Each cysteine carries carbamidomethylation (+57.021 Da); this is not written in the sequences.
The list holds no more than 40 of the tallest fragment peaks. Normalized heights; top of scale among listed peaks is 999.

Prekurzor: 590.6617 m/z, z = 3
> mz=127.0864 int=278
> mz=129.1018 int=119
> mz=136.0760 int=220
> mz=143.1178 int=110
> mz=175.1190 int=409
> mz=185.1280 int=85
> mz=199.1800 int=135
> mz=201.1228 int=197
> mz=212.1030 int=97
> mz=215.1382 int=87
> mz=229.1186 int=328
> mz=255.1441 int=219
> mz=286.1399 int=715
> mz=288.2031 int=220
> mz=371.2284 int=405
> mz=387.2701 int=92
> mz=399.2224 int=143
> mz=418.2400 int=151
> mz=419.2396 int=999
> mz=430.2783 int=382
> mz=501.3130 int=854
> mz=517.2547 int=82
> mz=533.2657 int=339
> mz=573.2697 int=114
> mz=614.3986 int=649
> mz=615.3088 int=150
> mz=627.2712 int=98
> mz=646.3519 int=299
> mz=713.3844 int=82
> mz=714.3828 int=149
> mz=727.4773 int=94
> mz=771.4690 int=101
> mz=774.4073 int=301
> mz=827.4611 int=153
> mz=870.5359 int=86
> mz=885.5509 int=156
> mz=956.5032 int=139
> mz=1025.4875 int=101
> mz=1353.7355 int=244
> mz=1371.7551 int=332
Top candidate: VEGIPGGSSTGTLLAAALR (near certain)
Mods: none
Monoisotopic mass: 1768.9683 Da
Precursor mass error: -2.8 ppm
Cleavages seen: 10 of 18
Peaks accounted for: 175.12 (y1), 185.13 (internal LA), 201.12 (a2), 212.10 (internal PGG), 215.14 (internal TL), 229.12 (b2), 286.14 (b3), 288.20 (y2), 371.23 (a4), 399.22 (b4), 430.28 (y4), 501.31 (y5), 614.40 (y6), 727.48 (y7), 885.55 (y9), 1025.49 (b12-H2O), 1371.76 (y15)

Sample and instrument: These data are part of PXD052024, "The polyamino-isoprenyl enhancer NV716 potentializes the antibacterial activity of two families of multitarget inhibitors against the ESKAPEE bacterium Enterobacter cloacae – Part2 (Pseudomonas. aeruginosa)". Organism(s): Pseudomonas aeruginosa BWHPSA046. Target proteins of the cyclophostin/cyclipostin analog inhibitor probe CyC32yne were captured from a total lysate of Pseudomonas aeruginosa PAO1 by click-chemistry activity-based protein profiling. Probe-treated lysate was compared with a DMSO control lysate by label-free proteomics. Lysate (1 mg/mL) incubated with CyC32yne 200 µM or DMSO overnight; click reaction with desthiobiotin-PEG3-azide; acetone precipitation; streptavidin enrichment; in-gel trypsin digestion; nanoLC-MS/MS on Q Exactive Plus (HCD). Recorded for this sample: strain: PAO1; material: total cell lysate; extract: streptavidin enrichment of desthiobiotin-clicked proteins. Peptides were produced with trypsin as the protease. MS used: Q Exactive Plus. Peaks come from MaxQuant's processed lists, in which most multiply charged fragments are given as 1+.